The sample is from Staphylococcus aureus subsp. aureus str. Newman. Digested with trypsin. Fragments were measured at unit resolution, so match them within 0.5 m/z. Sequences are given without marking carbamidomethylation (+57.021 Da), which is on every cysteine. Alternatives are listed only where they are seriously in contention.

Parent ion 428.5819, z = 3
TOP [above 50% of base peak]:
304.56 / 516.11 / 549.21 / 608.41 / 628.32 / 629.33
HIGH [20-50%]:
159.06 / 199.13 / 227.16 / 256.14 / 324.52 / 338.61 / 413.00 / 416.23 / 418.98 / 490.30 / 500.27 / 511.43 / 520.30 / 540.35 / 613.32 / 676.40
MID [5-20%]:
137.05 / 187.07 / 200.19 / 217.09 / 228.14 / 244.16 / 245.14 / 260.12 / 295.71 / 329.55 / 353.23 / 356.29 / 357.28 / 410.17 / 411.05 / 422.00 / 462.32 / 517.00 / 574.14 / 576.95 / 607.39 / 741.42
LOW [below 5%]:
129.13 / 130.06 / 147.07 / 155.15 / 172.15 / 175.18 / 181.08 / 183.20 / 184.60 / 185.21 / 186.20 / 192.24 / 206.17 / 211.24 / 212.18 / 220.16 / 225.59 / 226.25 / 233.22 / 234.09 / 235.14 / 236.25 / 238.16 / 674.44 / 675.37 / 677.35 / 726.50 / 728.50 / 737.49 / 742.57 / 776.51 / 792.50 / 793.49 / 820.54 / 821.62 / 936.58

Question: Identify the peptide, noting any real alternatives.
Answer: SVR(+10)PPEPYK(+8)GK(+8)
Probability correct: 0.99
Competing matches: none in contention

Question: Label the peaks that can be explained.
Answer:
y1 155.15
y2 212.18
y4 511.43
y4++ 256.14
y5 608.41
y5++ 304.56
y9++ 549.21
b2 187.07
b3 353.23
b4++ 225.59
b6 676.40
b6++ 338.61
y1-H2O 137.05
y9-H2O++ 540.35
a2 159.06
b6 M+1 677.35

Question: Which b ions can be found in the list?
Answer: b2, b3, b4 and b6.